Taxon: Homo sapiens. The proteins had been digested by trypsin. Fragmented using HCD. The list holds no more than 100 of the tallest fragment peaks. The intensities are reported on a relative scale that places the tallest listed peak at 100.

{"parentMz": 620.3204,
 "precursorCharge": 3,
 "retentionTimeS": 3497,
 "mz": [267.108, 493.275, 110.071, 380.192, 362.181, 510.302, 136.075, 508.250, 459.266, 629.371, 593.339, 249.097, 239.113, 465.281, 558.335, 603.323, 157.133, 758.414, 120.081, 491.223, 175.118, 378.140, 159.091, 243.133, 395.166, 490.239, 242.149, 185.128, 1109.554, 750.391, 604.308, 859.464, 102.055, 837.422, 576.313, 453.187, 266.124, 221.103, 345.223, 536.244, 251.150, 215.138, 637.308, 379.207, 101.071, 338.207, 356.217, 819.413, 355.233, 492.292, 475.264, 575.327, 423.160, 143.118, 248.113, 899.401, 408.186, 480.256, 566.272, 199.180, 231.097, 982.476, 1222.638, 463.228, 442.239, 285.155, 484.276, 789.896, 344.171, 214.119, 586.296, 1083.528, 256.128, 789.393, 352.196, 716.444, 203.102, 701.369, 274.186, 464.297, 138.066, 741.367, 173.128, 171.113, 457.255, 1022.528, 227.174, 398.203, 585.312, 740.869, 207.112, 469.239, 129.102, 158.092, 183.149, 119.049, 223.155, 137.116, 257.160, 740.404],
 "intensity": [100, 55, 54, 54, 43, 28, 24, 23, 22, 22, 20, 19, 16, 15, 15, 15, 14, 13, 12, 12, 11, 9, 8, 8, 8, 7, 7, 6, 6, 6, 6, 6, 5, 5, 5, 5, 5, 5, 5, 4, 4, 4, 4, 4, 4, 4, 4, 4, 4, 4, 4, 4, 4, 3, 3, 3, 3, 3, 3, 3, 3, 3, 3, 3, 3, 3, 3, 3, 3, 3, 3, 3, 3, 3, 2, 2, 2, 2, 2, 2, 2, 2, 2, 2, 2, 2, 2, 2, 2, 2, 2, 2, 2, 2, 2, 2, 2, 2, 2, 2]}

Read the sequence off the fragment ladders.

The uncharged mass of the precursor at m/z 620.3204 (3+) is 1857.939 Da.

y series, read from the C-terminus, beginning at water plus a proton (19.018):
y1 175.118: +156.100 = R
y2 274.186: +99.068 = V
y3 345.223: +71.037 = A
y4 459.266: +114.043 = N
y5 558.335: +99.069 = V
y6 629.371: +71.036 = A
y7 758.414: +129.043 = E
y8 859.464: +101.050 = T
y9 1022.528: +163.064 = Y
y10 1109.554: +87.026 = S
y11 1222.638: +113.084 = L/I
Remainder from the last y ion to MH+: 636.31 = unidentified residues

With a proton (1.007) as the starting point, the b ladder from the N-terminus reads:
b2 185.128: +184.121 = maybe A + L/I; order not shown
b(n) 637.308: +452.180 = unidentified residues
b(n) 750.391: +113.083 = L/I
b(n) 837.422: +87.031 = S

What the steps support is [184.121 Da][452.180 Da]LSYTEAVNAVR; they leave the rest open. Read L as L or I.

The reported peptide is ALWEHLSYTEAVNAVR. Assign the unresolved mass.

184.121 = AL (calculated 184.121)
452.180 = WEH (calculated 452.181)
Whole peptide: calculated 1857.937 Da, measured 1857.939.

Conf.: 99%
Assignments: y1 175.118 | y2 274.186 | y3 345.223 | y4 459.266 | y5 558.335 | y6 629.371 | y7 758.414 | y8 859.464 | y9 1022.528 | y10 1109.554 | y11 1222.638 | b2 185.128 | b5 637.308 | b6 750.391 | b7 837.422 | y1-17 158.092 | y2-17 257.160 | y4-17 442.239 | y7-18 740.404 | b7-18 819.413 | b8-18 982.476 | b9-18 1083.528 | a2 157.133 | internal AVN 285.155 | internal EHL-18 362.181 | internal EHL 380.192 | internal WEH 453.187 | internal LWEH 566.272 | immonium E 102.055 | immonium H 110.071 | immonium Y 136.075 | immonium W 159.091